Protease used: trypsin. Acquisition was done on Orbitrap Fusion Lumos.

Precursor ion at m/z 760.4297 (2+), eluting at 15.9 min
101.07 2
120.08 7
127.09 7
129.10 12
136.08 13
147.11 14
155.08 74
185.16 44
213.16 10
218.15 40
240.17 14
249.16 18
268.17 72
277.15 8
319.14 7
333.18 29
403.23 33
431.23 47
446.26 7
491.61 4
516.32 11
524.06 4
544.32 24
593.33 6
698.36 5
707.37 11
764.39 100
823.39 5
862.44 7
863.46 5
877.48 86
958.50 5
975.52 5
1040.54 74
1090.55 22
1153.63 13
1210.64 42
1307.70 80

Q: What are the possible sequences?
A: {"VLPGLYLGNFIDAK": "99%"}

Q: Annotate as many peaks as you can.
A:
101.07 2 ?
120.08 7 imm. F
127.09 7 int PG-CO
129.10 12 y(1)-H2O
136.08 13 imm. Y
147.11 14 y(1)
155.08 74 int PG
185.16 44 a(2)
213.16 10 b(2)
218.15 40 y(2)
240.17 14 ?
249.16 18 int LY-CO
268.17 72 int LPG
277.15 8 int LY
319.14 7 int GNF
333.18 29 y(3)
403.23 33 ?
431.23 47 int PGLY
446.26 7 y(4)
491.61 4 ?
516.32 11 ?
524.06 4 ?
544.32 24 int PGLYL
593.33 6 y(5)
698.36 5 ?
707.37 11 y(6)
764.39 100 y(7)
823.39 5 ?
862.44 7 ?
863.46 5 ?
877.48 86 y(8)
958.50 5 ?
975.52 5 ?
1040.54 74 y(9)
1090.55 22 ?
1153.63 13 y(10)
1210.64 42 y(11)
1307.70 80 y(12)